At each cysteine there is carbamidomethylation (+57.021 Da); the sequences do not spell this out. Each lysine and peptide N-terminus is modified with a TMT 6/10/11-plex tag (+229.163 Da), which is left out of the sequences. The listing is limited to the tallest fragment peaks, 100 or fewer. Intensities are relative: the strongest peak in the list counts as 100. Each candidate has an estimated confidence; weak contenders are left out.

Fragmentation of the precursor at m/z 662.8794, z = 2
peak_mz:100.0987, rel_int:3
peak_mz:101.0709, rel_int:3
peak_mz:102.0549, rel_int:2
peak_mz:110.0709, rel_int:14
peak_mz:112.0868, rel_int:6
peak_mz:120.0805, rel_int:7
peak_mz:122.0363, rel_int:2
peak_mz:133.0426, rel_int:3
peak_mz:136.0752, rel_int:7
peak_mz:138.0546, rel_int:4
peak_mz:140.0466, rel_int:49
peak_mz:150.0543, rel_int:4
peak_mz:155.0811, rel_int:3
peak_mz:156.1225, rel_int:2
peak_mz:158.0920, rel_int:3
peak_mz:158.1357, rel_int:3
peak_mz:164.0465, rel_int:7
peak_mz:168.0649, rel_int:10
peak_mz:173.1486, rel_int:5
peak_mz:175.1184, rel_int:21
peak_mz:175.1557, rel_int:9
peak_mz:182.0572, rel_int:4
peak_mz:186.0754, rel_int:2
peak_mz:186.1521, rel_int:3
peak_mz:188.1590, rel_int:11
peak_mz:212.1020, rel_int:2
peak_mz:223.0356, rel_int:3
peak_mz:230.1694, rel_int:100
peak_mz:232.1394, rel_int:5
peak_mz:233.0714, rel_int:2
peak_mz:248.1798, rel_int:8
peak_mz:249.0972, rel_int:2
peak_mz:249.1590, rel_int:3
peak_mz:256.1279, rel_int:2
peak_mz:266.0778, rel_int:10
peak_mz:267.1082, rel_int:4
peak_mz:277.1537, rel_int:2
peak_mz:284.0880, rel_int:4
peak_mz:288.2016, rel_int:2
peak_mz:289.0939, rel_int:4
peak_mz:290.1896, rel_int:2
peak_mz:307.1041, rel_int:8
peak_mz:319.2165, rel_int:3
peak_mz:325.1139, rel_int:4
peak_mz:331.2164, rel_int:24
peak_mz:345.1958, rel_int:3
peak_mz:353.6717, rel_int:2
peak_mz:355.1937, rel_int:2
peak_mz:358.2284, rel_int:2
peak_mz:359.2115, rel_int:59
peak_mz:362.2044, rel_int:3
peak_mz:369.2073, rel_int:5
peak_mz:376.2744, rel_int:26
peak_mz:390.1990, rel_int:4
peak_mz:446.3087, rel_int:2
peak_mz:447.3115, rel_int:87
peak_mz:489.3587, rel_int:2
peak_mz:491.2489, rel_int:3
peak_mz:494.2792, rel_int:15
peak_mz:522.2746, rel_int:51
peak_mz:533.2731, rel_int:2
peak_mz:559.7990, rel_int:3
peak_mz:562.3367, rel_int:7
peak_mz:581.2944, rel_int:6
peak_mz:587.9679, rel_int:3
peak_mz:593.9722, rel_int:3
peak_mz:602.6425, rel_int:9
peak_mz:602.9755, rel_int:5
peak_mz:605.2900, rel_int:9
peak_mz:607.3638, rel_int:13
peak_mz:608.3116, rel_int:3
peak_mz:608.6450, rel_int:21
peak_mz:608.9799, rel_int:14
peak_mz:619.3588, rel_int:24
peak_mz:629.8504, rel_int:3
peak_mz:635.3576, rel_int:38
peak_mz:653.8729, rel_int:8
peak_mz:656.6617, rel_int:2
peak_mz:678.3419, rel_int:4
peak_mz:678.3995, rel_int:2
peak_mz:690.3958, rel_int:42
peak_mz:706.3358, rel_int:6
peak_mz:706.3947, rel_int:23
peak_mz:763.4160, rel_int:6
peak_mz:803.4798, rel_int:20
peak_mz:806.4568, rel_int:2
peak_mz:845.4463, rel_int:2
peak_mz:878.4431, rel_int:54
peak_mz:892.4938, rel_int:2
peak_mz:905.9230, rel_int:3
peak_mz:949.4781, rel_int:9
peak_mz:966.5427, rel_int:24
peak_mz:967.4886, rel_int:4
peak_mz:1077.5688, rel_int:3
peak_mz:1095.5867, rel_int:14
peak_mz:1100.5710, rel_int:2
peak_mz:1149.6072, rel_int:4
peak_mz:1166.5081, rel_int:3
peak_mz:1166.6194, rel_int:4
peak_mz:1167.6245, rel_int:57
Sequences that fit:
* EYIAGDAK (almost certain)
Modified residues: only the fixed ones; Elemental formula: C54[13C]8H99N11[15N]2O18; Precursor error: +0.2 ppm; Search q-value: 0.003; Neutral mass: 1323.744 Da; Residues whose order the peaks leave open: none
What each peak is: 102.0549: immonium E, 136.0752: immonium Y, 230.1694: whole tag, 249.1590: internal YI-CO, 277.1537: internal YI, 331.2164: a1, 359.2115: b1, 376.2744: y1, 447.3115: y2, 494.2792: a2, 522.2746: b2, 562.3367: y3, 607.3638: a3, 619.3588: y4, 635.3576: b3, 653.8729: precursor-H2O^2, 678.3995: a4, 690.3958: y5, 706.3947: b4, 763.4160: b5, 803.4798: y6, 878.4431: b6, 949.4781: b7, 966.5427: y7

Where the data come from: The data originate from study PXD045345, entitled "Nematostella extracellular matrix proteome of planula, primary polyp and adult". Taxonomy: Nematostella vectensis. Sample details: material: decellularized mesoglea (extracellular matrix). The sample was digested using trypsin. Data acquired on Q Exactive.